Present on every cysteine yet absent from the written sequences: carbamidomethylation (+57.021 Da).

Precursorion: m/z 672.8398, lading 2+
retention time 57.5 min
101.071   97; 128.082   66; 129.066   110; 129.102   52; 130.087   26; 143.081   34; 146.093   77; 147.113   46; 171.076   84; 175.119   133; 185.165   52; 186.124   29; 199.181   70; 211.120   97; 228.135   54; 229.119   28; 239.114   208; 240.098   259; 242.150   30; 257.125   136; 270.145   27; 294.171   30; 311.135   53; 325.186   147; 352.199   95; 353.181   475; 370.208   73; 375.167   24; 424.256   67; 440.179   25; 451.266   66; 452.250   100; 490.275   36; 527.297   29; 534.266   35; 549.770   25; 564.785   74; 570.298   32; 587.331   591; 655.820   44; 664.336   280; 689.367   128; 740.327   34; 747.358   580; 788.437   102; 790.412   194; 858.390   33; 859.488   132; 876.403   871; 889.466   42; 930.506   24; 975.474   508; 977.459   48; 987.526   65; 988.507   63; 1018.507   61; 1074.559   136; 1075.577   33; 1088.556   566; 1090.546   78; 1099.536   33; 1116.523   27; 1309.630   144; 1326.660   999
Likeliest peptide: QQLVECPPFAR, probability 0.99
Modified residues: only the fixed ones | Formula: C59H93N17O17S | Calculated mass: 1343.6656 Da | Mass error: -0.4 ppm | Bonds covered: 8 of 10 | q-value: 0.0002 | Species: Drosophila melanogaster | Order not fixed by the main ion series: P8-F9
Interpreted peaks: 101.071 (a1), 175.119 (y1), 229.119 (internal VE), 239.114 (b2-18), 240.098 (b2-17), 242.150 (internal QL), 257.125 (b2), 294.171 (y5^2+), 352.199 (b3-18), 353.181 (b3-17), 370.208 (b3), 451.266 (b4-18), 452.250 (b4-17), 490.275 (y4), 570.298 (y5-17), 587.331 (y5), 747.358 (y6), 858.390 (y7-18), 876.403 (y7), 975.474 (y8), 1088.556 (y9), 1099.536 (b9)

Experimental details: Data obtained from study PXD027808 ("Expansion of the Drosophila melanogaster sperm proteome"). Sample species: Drosophila melanogaster. Experimental condition: strain: w1118; material: sperm from seminal vesicles; time: 7 days old; medium: cornmeal medium. Digestion protease: trypsin. Spectra from Q Exactive.